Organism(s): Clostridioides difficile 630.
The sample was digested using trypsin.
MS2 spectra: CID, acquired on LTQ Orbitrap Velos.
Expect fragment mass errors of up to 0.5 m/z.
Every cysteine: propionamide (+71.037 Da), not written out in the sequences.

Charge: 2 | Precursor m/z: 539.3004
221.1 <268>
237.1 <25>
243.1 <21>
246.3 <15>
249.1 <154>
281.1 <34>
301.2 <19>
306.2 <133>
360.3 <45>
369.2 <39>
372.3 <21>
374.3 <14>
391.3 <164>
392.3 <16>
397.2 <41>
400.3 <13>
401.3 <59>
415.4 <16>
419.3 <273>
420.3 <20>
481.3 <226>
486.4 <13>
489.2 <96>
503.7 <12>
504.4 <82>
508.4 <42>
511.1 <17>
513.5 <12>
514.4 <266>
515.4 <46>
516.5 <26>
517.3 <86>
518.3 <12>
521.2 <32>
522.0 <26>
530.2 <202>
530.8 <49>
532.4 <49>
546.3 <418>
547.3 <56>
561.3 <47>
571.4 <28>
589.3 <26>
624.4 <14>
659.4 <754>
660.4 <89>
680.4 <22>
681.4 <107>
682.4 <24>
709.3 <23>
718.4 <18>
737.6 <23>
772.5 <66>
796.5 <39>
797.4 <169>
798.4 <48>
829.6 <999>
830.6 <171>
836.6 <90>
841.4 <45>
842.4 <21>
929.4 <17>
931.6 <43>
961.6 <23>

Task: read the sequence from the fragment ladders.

The precursor, m/z 539.3004 with charge state 2+, has neutral mass 1076.586 Da.

y ladder as read from the C-terminus, with water plus a proton (19.018) as the base:
y? 360.3: +341.3 = a gap (residues unknown)
y? 546.3: +186.0 = possibly W, or A + D, or E + G, or S + V (order not shown)
y? 659.4: +113.1 = L/I
y? 772.5: +113.1 = L/I
y? 829.6: +57.1 = G
Step from the last y ion to MH+: 248.0 = possibly F + T, or M(+15.99) + T (order not shown)

b ladder from the N-terminus, baseline proton = 1.007:
b2 249.1: +248.1 = possibly F + T, or M(+15.99) + T (order not shown)
b3 306.2: +57.1 = G
b4 419.3: +113.1 = L/I
b5 532.4: +113.1 = L/I
b6 589.3: +56.9 = G
b7 718.4: +129.1 = E
b9 931.6: +213.2 = possibly G + R, or N + V (order not shown)
Interval from the last b ion to the full peptide (MH+ less H2O): 128.0 = K/Q

The steps fix <248.1>GLLGE<213.2>(K/Q), where a mass stands for residues that they leave open. Mass does not tell L from I, so L stands for either.

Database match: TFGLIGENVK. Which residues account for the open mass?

248.1 Da is TF, whose residues add up to 248.116.
213.2 Da is NV, whose residues add up to 213.111.
Peptide mass: 1076.587 Da (calculated).

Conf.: 99%
Peak labels: [(221.1, "a2"), (249.1, "b2"), (306.2, "b3"), (360.3, "y3"), (391.3, "a4"), (401.3, "b4-H2O"), (419.3, "b4"), (420.3, "b4 M+1"), (489.2, "y4 or y9++"), (504.4, "a5"), (514.4, "b5-H2O"), (515.4, "b5-H2O M+1"), (530.2, "precursor-H2O++"), (532.4, "b5"), (546.3, "y5"), (547.3, "y5 M+1"), (571.4, "b6-H2O"), (589.3, "b6"), (659.4, "y6"), (660.4, "y6 M+1"), (718.4, "b7"), (772.5, "y7"), (829.6, "y8"), (830.6, "y8 M+1"), (931.6, "b9")]